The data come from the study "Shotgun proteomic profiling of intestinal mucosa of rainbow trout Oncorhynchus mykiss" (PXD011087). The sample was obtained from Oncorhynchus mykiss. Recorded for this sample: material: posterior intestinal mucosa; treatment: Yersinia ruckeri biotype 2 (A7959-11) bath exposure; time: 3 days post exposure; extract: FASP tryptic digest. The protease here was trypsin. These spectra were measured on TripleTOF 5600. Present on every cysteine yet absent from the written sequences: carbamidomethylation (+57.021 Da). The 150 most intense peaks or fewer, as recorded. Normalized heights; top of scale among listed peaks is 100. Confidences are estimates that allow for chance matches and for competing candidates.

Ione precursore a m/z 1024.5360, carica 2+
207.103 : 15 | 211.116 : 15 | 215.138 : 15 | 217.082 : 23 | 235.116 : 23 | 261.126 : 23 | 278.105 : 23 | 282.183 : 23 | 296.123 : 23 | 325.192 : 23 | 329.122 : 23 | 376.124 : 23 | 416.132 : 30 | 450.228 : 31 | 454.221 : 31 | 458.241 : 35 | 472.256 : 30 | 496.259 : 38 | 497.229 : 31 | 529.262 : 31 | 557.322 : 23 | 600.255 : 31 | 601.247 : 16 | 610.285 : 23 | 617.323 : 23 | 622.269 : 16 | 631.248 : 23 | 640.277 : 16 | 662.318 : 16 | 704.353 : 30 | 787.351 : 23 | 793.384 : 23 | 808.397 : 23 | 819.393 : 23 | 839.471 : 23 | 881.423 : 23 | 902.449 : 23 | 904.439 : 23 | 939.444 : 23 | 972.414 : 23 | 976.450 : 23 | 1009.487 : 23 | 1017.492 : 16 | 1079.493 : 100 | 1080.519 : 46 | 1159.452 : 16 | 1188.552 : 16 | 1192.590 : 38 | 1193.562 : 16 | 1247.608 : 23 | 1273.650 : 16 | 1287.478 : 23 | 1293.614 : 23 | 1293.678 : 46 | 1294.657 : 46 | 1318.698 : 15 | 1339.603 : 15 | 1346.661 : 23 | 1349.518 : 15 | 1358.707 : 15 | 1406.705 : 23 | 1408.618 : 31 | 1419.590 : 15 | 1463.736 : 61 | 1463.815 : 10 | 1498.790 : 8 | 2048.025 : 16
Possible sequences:
1. AISELAGLTLPYDSVDEVR - 0.90
Mods: none
Calculated monoisotopic mass: 2047.0474 Da
Precursor error: +4.9 ppm
Bond coverage: 8 of 18
Species: Oncorhynchus mykiss
Neutral mass: 2047.057 Da
Order not fixed by the main ion series: A1-A6, P11-Y12, V15-R19
Annotation: 617.323 [y5], 704.353 [y6], 819.393 [y7], 1079.493 [y9], 1192.590 [y10], 1293.614 [y11], 1406.705 [y12], 1463.736 [y13]